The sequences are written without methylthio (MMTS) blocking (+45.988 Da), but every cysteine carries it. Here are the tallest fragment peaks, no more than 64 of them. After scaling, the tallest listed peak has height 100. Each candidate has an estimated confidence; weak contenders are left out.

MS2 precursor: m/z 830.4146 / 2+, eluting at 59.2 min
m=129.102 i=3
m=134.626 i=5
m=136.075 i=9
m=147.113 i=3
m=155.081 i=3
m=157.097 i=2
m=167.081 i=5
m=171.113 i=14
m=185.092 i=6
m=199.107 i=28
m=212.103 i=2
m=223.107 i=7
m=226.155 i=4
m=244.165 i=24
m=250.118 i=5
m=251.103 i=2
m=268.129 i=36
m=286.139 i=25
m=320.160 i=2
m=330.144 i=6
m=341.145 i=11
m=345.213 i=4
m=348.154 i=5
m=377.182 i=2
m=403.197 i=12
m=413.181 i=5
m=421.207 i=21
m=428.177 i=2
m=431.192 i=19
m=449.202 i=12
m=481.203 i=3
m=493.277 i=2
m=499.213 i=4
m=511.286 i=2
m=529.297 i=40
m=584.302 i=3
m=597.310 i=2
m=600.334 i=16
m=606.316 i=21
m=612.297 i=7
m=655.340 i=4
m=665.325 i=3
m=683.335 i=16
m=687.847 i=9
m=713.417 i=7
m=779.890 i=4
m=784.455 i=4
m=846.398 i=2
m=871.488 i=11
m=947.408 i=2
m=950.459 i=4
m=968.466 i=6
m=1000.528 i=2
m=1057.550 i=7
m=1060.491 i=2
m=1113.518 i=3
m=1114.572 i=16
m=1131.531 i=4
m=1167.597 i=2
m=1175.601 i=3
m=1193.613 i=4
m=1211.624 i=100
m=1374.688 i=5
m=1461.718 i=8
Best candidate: TPSYPGGESALAPSTPK
Match confidence: confident
Matched intensity: 86%; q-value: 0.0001; Residues the ladder does not order: P13-S14
Identified fragments:
147.113,y1
244.165,y2
345.213,y3
529.297,y5
600.334,y6
713.417,y7
784.455,y8
871.488,y9
1000.528,y10
1057.550,y11
1114.572,y12
1211.624,y13
606.316,y13 2+
1374.688,y14
687.847,y14 2+
1461.718,y15
779.890,y16 2+
199.107,b2
286.139,b3
449.202,b4
947.408,b10
1060.491,b11
1131.531,b12
129.102,y1-H2O
226.155,y2-H2O
511.286,y5-H2O
1193.613,y13-H2O
597.310,y13-H2O 2+
268.129,b3-H2O
431.192,b4-H2O
1113.518,b12-H2O
171.113,a2
421.207,a4
155.081,int PG
157.097,int PS-CO
167.081,int PS-H2O
185.092,int PS
212.103,int PGG
223.107,int SY-CO
251.103,int SY
330.144,int PSY-H2O
341.145,int PGGE
348.154,int PSY
428.177,int PGGES
499.213,int PGGESA
136.075,immonium Y

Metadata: Origin (species): Marchantia polymorpha. The proteins had been digested by trypsin. Which instrument and fragmentation? Orbitrap Exploris 480 and HCD.